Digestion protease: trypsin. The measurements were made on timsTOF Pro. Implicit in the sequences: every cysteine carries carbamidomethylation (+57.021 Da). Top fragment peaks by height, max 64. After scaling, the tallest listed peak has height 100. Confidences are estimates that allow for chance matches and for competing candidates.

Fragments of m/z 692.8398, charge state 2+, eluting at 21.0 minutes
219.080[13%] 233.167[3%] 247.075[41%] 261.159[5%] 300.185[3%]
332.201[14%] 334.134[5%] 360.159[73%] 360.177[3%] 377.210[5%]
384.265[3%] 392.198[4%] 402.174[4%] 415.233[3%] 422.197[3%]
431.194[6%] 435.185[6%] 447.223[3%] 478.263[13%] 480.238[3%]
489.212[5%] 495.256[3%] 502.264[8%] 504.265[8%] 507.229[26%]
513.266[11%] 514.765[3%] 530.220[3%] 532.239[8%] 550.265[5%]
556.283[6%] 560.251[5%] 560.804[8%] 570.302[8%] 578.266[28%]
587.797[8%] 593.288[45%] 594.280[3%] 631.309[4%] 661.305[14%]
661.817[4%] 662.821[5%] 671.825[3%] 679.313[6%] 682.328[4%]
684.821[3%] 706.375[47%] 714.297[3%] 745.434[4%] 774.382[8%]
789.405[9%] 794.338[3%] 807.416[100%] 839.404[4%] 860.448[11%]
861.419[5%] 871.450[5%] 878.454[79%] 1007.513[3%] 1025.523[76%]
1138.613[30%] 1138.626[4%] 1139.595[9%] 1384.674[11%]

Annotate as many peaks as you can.
m/z 219.080: a2
m/z 233.167: internal LF-CO
m/z 247.075: b2
m/z 261.159: internal LF
m/z 360.159: b3
m/z 377.210: y3
m/z 392.198: internal MLF
m/z 478.263: y4
m/z 489.212: b4-H2O
m/z 504.265: y9-H2O++
m/z 507.229: b4
m/z 513.266: y9++
m/z 560.251: b5-H2O
m/z 560.804: y10-H2O++
m/z 578.266: b5
m/z 593.288: y5
m/z 661.305: b6-H2O
m/z 679.313: b6
m/z 706.375: y6
m/z 774.382: b7-H2O
m/z 789.405: y7-H2O
m/z 807.416: y7
m/z 860.448: y8-H2O
m/z 861.419: y8-NH3
m/z 878.454: y8
m/z 1007.513: y9-H2O
m/z 1025.523: y9
m/z 1138.613: y10
m/z 1384.674: precursor

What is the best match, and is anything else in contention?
{"DMLFATLDTTTR": "99%"}

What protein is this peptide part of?
GTPase HflX (hflX, B2UPE7), residues 240 to 251.

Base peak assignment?
The ion y7 accounts for m/z 807.416: the last 7 residues (TLDTTTR), charge 1+.